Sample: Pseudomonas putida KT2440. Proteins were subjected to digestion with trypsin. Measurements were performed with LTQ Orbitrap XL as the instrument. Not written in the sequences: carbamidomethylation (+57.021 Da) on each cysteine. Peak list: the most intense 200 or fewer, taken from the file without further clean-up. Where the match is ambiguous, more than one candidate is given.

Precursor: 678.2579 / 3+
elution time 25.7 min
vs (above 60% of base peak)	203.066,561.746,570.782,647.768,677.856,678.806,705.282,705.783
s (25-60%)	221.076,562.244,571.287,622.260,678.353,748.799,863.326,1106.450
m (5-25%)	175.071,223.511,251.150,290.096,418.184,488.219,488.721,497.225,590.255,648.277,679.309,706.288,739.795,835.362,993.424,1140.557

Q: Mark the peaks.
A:
* 221.076 = y2 +DS
* 835.362 = b7
* 418.184 = b7++
* 993.424 = b9 +SA
* 497.225 = b9++
* 561.746 = b10++ +E
* 590.255 = b11++ +G
* 647.768 = b12++ +D
* 705.282 = b13++ +D
* 748.799 = b14++ +S
* 863.326 = b16++ +ND
* 203.066 = y2-H2O
* 290.096 = y3-H2O
* 488.219 = b9-H2O++
* 739.795 = b14-H2O++
* 488.721 = b9-H2O++ isotope
* 562.244 = b10++ isotope
* 705.783 = b13++ isotope
* 706.288 = b13++ 2nd isotope

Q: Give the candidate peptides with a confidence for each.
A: ERPEHADSAEGDDSNDSDS, very strong

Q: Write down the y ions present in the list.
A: y2.

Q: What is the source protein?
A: Small ribosomal subunit protein bS6 (rpsF, Q88DE8), residues 117 to 135.

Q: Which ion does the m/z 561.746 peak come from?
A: It is b10++ at m/z 561.746: the first 10 residues (ERPEHADSAE), charge 2+.